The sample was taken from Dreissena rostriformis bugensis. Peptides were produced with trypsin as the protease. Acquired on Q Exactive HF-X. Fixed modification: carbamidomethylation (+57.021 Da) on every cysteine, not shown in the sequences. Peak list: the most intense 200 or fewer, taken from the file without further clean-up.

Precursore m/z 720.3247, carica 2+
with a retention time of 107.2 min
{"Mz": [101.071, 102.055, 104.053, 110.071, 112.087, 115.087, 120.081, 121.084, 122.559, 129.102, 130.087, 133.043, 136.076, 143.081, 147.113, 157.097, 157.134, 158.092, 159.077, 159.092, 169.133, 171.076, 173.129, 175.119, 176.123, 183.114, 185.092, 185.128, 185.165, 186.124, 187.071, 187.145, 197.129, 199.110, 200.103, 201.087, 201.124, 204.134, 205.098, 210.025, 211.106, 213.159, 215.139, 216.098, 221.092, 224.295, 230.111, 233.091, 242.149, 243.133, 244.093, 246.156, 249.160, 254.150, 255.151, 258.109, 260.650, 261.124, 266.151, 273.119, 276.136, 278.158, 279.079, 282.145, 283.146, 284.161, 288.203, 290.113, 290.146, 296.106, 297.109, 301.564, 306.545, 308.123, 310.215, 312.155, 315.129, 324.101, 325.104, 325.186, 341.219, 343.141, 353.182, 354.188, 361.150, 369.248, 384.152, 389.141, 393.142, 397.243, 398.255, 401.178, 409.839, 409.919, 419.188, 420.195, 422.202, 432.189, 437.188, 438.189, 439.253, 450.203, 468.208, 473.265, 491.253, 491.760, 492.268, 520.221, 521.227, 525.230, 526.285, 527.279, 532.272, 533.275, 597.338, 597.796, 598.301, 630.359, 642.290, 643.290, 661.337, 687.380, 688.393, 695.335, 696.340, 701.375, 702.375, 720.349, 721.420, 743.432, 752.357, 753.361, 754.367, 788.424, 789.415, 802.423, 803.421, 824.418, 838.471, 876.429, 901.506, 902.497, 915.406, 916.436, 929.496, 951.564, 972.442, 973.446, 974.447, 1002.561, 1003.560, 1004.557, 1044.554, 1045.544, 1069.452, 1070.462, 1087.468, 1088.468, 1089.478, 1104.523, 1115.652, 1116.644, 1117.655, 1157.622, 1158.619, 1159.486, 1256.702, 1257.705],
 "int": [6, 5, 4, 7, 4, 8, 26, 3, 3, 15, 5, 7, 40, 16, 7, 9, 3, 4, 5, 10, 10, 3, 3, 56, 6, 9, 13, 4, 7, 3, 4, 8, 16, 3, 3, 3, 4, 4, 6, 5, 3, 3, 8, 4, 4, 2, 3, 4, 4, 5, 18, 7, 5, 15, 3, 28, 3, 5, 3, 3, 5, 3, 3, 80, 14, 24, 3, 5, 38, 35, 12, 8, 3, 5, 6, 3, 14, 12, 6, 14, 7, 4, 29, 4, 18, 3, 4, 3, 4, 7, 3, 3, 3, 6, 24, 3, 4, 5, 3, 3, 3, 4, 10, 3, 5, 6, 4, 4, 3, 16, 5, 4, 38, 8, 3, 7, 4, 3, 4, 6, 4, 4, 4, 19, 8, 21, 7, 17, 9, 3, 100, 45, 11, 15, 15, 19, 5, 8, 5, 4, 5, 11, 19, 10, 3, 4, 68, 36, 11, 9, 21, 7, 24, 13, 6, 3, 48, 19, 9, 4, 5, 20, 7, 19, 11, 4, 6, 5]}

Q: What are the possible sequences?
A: (pyro)-QVAADGYGYLEDR (99%)

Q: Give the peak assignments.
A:
175.119  y1
290.146  y2
419.188  y3
532.272  y4
695.335  y5
752.357  y6
972.442  y8
1087.468  y9
211.106  b2
282.145  b3
353.182  b4
468.208  b5
525.230  b6
158.092  y1-NH3
273.119  y2-NH3
401.178  y3-H2O
1069.452  y9-H2O
183.114  a2
254.150  a3
325.186  a4
115.087  int AA-CO
143.081  int AA
159.077  int AD-CO
187.071  int AD
215.139  int LE-CO
221.092  int GY
242.149  int VAA
243.133  int LE
244.093  int ADG
258.109  int AAD
315.129  int AADG
393.142  int DGYG
521.227  int YLED
101.071  immonium Q
102.055  immonium E
112.087  immonium R-NH3
136.076  immonium Y
176.123  y1 isotope
255.151  a3 isotope
283.146  b3 isotope
354.188  b4 isotope
420.195  y3 isotope
533.275  y4 isotope
696.340  y5 isotope
753.361  y6 isotope
754.367  y6 2nd isotope
973.446  y8 isotope
974.447  y8 2nd isotope
1070.462  y9-H2O isotope
1088.468  y9 isotope
1089.478  y9 2nd isotope
Likely interfering peptide: CYLTLTQALEAR, 2+, precursor 719.87. Ions: y2 246.156, b2 324.101, b3 437.188, y6 687.380, y7 788.424, y8 901.506, y9 1002.561